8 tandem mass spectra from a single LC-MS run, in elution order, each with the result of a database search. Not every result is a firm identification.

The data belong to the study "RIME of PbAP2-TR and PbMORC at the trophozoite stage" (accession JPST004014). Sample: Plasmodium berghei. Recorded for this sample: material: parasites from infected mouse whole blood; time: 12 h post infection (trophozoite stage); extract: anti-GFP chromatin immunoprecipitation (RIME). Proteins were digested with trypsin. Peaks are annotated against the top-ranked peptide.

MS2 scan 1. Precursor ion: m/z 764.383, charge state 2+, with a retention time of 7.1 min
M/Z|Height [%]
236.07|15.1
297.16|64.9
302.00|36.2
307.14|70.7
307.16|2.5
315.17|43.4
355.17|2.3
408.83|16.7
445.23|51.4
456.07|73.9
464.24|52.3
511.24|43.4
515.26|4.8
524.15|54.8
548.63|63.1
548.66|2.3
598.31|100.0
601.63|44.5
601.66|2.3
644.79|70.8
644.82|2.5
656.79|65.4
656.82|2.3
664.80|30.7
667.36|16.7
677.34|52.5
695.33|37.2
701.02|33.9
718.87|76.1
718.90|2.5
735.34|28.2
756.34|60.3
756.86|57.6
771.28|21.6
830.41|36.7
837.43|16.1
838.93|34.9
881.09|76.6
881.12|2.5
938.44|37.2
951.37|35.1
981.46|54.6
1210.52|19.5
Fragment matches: no ion series assigned
Putative IDs: unidentified

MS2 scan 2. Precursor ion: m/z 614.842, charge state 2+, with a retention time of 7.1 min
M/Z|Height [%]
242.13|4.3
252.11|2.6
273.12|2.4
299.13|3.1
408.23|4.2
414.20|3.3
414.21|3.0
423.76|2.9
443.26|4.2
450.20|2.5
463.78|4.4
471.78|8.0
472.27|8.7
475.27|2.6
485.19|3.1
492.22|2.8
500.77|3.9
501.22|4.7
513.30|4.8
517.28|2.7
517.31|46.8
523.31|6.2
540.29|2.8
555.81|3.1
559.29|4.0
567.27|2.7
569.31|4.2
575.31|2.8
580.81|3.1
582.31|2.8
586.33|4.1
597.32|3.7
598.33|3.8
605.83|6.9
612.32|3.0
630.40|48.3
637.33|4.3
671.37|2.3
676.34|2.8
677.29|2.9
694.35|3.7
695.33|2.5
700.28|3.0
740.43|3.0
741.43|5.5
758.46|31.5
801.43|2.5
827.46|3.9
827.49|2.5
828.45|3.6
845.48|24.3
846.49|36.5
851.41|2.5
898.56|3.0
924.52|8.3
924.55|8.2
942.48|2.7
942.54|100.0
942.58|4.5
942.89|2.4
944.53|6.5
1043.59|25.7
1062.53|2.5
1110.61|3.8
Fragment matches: 517.31 is y5, 630.40 is y6, 758.46 is y7, 845.48 is y8, 942.54 is y9, 471.78 is y9 2+, 1043.59 is y10, 586.33 is y11 2+, 443.26 is y4-NH3, 741.43 is y7-NH3, 828.45 is y8-NH3, 924.52 is y9-H2O, 513.30 is y10-H2O 2+, 694.35 is b7-H2O, 695.33 is b7-NH3, 605.83 is precursor-H2O 2+, 414.20 is internal QTPS, 472.27 is y9 2+ iso1
Putative IDs: {"GQTPSQIGATLR": "99%"}

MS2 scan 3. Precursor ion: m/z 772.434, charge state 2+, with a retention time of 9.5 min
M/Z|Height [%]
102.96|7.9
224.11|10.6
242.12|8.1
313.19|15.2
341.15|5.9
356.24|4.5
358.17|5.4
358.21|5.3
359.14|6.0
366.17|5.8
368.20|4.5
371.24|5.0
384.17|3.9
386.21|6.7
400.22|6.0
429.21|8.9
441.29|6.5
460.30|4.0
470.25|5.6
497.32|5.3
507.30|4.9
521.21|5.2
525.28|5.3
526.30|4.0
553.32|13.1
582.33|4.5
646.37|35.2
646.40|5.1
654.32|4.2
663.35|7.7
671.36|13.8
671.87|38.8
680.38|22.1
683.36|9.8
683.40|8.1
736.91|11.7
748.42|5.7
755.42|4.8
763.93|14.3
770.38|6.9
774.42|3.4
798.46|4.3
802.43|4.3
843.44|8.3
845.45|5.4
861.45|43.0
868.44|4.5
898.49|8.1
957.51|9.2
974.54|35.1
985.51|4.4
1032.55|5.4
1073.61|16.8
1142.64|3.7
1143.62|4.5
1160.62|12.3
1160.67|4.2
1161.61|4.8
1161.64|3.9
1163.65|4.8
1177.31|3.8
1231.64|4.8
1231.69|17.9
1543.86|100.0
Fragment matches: 646.37 is y5, 861.45 is y7, 974.54 is y8, 1073.61 is y9, 1160.62 is y10, 1231.69 is y11, 680.38 is y12 2+, 736.91 is y13 2+, 313.19 is b3, 683.40 is b7, 898.49 is b9, 843.44 is y7-H2O, 957.51 is y8-NH3, 1142.64 is y10-H2O, 1143.62 is y10-NH3, 671.36 is y12-H2O 2+, 671.87 is y12-NH3 2+, 763.93 is precursor-NH3 2+, 1543.86 is precursor, 400.22 is internal LQAS
Putative IDs: {"ALQASVLNTWQGKK": "99%"}

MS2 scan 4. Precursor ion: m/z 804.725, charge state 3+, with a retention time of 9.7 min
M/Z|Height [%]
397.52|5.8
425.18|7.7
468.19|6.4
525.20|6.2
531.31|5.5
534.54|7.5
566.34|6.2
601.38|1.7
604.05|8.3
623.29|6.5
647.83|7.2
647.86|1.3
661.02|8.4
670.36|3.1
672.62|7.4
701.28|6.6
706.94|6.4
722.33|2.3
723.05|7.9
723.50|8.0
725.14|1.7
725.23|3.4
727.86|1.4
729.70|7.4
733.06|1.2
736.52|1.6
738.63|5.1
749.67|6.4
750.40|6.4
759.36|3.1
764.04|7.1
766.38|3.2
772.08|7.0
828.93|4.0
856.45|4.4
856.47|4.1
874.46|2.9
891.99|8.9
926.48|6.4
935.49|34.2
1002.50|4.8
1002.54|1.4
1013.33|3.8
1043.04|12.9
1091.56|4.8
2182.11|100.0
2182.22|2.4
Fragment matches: 759.36 is y7, 856.45 is y16 2+, 935.49 is y18 2+, 2182.11 is y21, 1091.56 is y21 2+, 701.28 is b7, 926.48 is y18-H2O 2+
Putative IDs: {"DDPSQSANVLGEAQKLNDSQAPK": "60%"}

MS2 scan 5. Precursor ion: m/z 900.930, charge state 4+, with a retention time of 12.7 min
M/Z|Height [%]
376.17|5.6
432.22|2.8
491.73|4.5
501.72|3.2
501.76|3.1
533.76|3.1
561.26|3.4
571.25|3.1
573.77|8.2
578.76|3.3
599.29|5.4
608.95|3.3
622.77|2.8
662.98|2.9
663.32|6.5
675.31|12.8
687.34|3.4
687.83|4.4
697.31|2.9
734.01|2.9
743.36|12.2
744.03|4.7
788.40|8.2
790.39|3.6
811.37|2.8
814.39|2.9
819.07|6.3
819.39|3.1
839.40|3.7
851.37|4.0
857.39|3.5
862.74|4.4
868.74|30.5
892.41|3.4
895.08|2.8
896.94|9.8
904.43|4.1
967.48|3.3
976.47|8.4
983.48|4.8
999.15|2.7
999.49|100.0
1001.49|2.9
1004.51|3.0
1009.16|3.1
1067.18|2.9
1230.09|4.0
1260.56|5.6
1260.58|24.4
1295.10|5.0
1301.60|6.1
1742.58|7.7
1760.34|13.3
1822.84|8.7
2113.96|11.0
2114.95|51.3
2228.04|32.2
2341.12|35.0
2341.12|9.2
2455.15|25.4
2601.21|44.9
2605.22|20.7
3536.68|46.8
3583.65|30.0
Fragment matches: 432.22 is y3, 561.26 is y4, 675.31 is y5, 788.40 is y6, 999.49 is y8, 573.77 is y9 2+, 1260.56 is y10, 2455.15 is y20, 1260.58 is b11, 2113.96 is b18, 2601.21 is b22, 491.73 is y8-NH3 2+, 2114.95 is b18 iso1
Putative IDs: {"ADAQQNKFNKDQQSAFYEILNM(ox)PNLNEEQR via the M+1 peak": "90%"}

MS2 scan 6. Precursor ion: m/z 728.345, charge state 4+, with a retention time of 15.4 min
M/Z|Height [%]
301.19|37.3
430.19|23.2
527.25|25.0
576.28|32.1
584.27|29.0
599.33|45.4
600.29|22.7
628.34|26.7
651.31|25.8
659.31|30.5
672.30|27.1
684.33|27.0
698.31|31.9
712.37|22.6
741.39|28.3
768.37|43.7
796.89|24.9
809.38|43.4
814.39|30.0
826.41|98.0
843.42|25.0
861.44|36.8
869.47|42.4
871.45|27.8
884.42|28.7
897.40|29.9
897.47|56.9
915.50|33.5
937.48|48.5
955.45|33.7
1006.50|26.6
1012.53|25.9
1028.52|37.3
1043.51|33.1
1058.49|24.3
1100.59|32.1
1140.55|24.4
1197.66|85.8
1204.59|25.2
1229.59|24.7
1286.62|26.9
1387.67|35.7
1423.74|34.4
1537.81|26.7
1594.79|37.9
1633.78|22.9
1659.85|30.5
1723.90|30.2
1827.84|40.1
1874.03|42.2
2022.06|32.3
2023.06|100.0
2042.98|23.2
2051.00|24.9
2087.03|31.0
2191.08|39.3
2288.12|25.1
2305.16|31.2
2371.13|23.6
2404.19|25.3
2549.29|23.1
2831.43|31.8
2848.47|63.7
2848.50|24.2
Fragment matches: no ion series assigned
Putative IDs: no peptide assigned

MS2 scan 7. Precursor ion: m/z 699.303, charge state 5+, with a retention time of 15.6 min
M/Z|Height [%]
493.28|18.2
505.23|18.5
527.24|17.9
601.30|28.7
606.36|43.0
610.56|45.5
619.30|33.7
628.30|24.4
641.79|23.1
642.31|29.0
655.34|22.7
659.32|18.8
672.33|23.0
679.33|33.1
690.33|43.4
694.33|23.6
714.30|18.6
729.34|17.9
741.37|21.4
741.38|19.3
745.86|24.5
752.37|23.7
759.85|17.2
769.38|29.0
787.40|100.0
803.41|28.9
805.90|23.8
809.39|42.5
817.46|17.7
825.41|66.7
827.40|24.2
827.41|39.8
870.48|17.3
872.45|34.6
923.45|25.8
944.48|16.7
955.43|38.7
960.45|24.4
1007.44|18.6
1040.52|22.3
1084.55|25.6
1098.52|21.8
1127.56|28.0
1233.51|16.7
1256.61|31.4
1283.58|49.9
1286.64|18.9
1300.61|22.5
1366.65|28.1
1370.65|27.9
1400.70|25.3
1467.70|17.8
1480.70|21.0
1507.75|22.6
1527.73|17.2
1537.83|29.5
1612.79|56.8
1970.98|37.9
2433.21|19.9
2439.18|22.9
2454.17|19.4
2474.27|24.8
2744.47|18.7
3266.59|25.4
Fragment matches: no ion series assigned
Putative IDs: none found

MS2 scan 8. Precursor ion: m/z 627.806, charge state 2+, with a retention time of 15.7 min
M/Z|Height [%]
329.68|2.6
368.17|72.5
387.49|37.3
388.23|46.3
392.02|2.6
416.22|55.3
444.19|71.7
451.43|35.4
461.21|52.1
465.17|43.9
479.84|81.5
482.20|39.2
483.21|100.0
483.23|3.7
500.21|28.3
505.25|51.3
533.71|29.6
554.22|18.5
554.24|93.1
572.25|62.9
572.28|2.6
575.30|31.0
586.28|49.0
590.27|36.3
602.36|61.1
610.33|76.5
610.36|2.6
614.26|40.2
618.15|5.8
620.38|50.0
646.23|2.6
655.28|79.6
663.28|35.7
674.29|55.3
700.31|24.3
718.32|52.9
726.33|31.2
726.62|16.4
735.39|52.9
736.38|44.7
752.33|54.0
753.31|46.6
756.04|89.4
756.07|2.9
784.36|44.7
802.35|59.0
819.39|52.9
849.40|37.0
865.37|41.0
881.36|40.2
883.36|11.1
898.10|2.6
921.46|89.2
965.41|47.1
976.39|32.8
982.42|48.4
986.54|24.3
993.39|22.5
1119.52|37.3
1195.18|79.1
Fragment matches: no ion series assigned
Putative IDs: no peptide assigned